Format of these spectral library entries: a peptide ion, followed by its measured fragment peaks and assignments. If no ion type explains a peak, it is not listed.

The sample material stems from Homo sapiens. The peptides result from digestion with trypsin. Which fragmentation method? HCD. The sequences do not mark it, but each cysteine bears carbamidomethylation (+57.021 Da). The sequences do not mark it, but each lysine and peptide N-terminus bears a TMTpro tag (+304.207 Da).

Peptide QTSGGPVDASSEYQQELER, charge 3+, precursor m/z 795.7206
(136.076,11) "immonium Y"
(159.076,5) "int AS"
(175.119,24) "y1"
(304.161,8) "y2"
(312.155,23) "int PVD"
(369.176,8) "int GPVD"
(417.247,11) "y3"
(433.274,17) "b1"
(534.322,12) "b2"
(546.287,10) "y4"
(621.354,18) "b3"
(674.346,15) "y5"
(678.374,20) "b4"
(707.400,6) "a5"
(717.387,7) "b5-H2O"
(735.396,100) "b5"
(785.379,7) "y6-NH3"
(802.404,17) "y6"
(903.523,6) "a7"
(931.520,15) "b7"
(965.467,32) "y7"
(1046.542,12) "b8"
(1094.509,14) "y8"
(1181.541,26) "y9"
(1268.573,23) "y10"
(1339.609,10) "y11"
(1454.637,14) "y12"
Posterior probability: 99%

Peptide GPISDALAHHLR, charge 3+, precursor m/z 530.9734
(110.071,91) "immonium H"
(112.087,9) "immonium R-NH3"
(175.119,64) "y1"
(281.664,9) "y4++"
(288.203,11) "y2"
(305.215,37) "whole tag"
(362.236,100) "b1"
(408.234,10) "y3-NH3"
(425.261,20) "y3"
(562.318,18) "y4"
(572.377,13) "b3"
(633.355,20) "y5"
(746.437,10) "y6"
(774.431,18) "b5"
Posterior probability: 99%

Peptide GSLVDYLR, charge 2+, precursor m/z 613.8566
(112.087,5) "immonium R-NH3"
(136.075,38) "immonium Y"
(158.092,11) "y1-NH3"
(175.119,68) "y1"
(271.176,8) "y2-NH3"
(279.097,4) "int DY"
(288.203,5) "y2"
(305.215,9) "whole tag"
(434.239,6) "y3-NH3"
(449.268,10) "b2"
(451.266,100) "y3"
(549.267,6) "y4-NH3"
(562.352,23) "b3"
(566.292,6) "y4"
(661.421,9) "b4"
(776.447,63) "b5"
(911.515,5) "a6"
(939.509,13) "b6"
Posterior probability: 99%